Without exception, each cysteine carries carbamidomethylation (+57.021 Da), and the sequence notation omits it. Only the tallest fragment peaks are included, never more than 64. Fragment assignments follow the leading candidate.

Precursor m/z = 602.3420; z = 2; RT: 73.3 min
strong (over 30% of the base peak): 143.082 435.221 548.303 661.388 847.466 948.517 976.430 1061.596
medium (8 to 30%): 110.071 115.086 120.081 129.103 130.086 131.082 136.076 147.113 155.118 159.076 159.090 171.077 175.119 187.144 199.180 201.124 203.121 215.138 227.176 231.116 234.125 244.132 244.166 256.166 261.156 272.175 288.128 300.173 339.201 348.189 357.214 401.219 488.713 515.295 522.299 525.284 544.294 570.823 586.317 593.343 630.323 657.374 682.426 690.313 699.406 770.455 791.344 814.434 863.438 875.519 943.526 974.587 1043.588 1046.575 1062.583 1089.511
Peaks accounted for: 115.086 [a(2)], 129.103 [y(1)-18], 130.086 [y(1)-17], 143.082 [b(2)], 147.113 [y(1)], 159.090 [immonium W], 187.144 [int LT-28], 199.180 [int IL-28], 201.124 [int LS], 215.138 [int LT], 227.176 [int IL], 244.132 [y(2)-17], 256.166 [b(3)], 261.156 [y(2)], 272.175 [int WI-28], 300.173 [int WI], 339.201 [b(4)-18], 348.189 [y(3)], 357.214 [b(4)], 401.219 [int LTW], 435.221 [y(4)], 522.299 [y(9)-18^2], 525.284 [b(5)-18], 548.303 [y(5)], 661.388 [y(6)], 847.466 [y(7)], 943.526 [b(9)], 948.517 [y(8)], 1043.588 [y(9)-18], 1061.596 [y(9)]
Best hit: AALTWILSSNK - 0.99
Modifications: none | Mass error: +2.9 ppm | Precursor neutral mass: 1202.669 Da | Order not shown by the fragments: none

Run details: The biological source of the sample is Rattus norvegicus. Decellularized scaffolds trypsin-digested; peptides separated on EASY-nLC 1000 nano-UHPLC, NSI ionization, analysed label-free (4D) on Orbitrap Exploris 480. Sample conditions: material: decellularized polycaprolactone fiber reinforced biotube. Proteins were subjected to digestion with trypsin. The fragments were produced by HCD.